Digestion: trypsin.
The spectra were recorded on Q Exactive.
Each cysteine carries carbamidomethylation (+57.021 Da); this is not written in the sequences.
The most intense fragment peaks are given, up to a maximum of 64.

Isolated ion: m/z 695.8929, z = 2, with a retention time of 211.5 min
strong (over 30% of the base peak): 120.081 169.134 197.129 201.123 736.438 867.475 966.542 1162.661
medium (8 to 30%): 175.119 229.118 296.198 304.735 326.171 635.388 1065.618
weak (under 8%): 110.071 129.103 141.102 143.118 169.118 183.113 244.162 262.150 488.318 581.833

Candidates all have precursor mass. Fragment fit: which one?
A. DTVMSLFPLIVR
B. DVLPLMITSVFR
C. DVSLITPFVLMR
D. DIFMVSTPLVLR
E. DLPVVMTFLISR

Candidate E: DLPVVMTFLISR. Matches among the b and y ions: 1 for A, 2 for B, 1 for C, 4 for D and 12 for E.

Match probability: 0.99
Fragment matches: 175.12 y1 | 262.15 y2 | 488.32 y4 | 635.39 y5 | 736.44 y6 | 867.48 y7 | 966.54 y8 | 1065.62 y9 | 1162.66 y10 | 581.83 y10^2 | 229.12 b2 | 326.17 b3 | 201.12 a2 | 169.13 internal-PV-CO | 197.13 internal-PV | 296.20 internal-PVV | 120.08 imm(F)